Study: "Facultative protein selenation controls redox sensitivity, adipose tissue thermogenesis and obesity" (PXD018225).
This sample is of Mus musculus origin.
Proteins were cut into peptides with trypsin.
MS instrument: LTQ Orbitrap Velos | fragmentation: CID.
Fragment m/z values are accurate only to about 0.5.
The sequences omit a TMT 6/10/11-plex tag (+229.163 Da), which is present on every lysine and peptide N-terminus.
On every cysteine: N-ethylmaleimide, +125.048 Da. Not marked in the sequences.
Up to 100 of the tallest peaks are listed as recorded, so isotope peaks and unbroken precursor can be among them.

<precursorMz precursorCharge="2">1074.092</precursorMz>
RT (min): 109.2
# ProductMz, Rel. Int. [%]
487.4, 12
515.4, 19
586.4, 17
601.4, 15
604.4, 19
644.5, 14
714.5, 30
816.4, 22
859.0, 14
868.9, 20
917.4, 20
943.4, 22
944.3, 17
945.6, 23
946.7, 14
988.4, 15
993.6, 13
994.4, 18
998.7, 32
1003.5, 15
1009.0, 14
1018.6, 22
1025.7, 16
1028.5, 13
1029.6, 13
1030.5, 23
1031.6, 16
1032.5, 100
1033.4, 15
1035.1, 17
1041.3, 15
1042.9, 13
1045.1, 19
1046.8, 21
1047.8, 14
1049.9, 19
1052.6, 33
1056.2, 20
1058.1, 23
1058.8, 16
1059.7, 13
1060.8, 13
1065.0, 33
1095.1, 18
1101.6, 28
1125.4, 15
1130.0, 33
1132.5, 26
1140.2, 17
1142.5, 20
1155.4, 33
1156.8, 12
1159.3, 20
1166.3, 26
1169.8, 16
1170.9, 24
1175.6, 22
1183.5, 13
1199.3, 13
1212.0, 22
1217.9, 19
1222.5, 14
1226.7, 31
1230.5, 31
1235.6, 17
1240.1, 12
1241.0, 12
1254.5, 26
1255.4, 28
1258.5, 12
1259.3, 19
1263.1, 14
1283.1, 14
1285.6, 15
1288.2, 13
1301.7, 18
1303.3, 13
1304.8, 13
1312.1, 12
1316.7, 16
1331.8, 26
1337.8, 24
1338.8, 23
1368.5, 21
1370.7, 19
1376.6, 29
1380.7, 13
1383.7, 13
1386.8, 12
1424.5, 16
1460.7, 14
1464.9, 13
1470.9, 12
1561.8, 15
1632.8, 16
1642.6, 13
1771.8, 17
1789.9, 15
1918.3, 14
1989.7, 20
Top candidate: VGEATETALTCLVEK
How sure: secure
PTMs: only the fixed ones
Molecular formula: C88[13C]8H161N19[15N]2O31S
Monoisotopic mass: 2146.1597 Da
Precursor neutral mass: 2146.169 Da
Residues the ladder does not order: V1-E3, C11-L12, V13-E14
Fragment ions: y3 604.4 | y5 945.6 | y8 1230.5 | y9 1331.8 | y10 1460.7 | y11 1561.8 | y12 1632.8 | b3 515.4 | b4 586.4 | b6 816.4 | b7 917.4 | b8 988.4 | b9 1101.6 | b14 1771.8 | a3 or y2-H2O 487.4 | p-H2O^2 1065.0 | y5+i 946.7